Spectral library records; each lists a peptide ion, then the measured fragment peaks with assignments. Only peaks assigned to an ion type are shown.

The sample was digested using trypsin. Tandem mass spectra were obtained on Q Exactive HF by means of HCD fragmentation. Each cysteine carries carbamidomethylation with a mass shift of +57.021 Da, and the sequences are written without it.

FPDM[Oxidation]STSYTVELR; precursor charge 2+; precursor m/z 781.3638
120.080 34 F immonium
175.118 52 y1
213.087 51 PD internal
217.134 43 a2
288.203 74 y2
360.159 51 b3
417.252 42 y3
617.364 55 y5
675.831 38 y12-CH4SO^2
707.833 77 y12^2
749.368 24 parent-CH4SO^2
867.460 100 y7
968.503 70 y8
1055.533 85 y9
1253.605 72 y11-CH4SO
ID confidence: 0.99

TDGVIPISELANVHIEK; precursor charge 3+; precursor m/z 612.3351
129.102 43 y1-H2O
147.112 27 y1
173.128 20 IS-CO internal
183.149 100 IP-CO internal
189.086 31 a2
201.123 26 IS internal
211.144 47 IP internal
217.082 54 b2
272.124 19 DGV internal
274.103 85 b3
276.155 17 y2
298.176 17 PIS internal
345.177 52 a4
373.173 41 b4
526.302 33 y4
675.375 36 y12^2
675.878 37 y12^2+i
739.413 29 y6
810.442 53 y7
923.536 27 y8
1052.565 14 y9
1139.602 79 y10
1252.702 22 y11
1349.740 24 y12
ID confidence: 0.99

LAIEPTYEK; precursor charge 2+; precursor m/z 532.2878
129.102 12 y1-H2O
136.075 12 Y immonium
147.112 12 y1
157.134 41 a2
185.128 51 b2
199.108 8 PT internal
215.139 21 IE-CO internal
243.134 14 IE internal
276.154 9 y2
439.221 18 y3
491.211 10 EPTY internal
540.268 9 y4
619.311 7 y5-H2O
637.319 100 y5
748.349 25 y6-H2O
766.366 15 y6
879.445 27 y7
950.484 23 y8
ID confidence: 0.99

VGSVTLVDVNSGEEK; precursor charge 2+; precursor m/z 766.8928
226.118 45 b3-H2O
244.129 38 b3
325.184 21 b4-H2O
462.222 17 y4
549.251 31 y5
663.292 33 y6
762.368 37 y7
877.384 100 y8
976.458 100 y9
1089.541 41 y10
1190.582 78 y11
ID confidence: 0.99

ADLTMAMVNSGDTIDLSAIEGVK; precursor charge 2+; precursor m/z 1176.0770
203.085 22 MA internal
233.095 22 TM internal
300.156 27 b3
303.203 39 y3
304.133 34 TMA internal
330.164 22 DLT internal
383.192 41 b4-H2O
401.203 38 b4
417.218 18 LTMA internal
432.247 45 y4
514.235 32 b5-H2O
532.245 51 b5
545.331 46 y5
585.270 49 b6-H2O
603.281 49 b6
616.368 42 y6
703.402 52 y7
716.309 28 b7-H2O
734.325 30 b7
815.380 21 b8-H2O
816.487 66 y8
931.516 81 y9
1044.595 37 y10
1145.643 32 y11
1317.683 53 y13
1404.725 51 y14
1501.740 26 y15-NH3
1518.767 100 y15
1617.822 59 y16
1748.865 33 y17
1749.869 52 y17+i
1819.910 39 y18
ID confidence: 0.99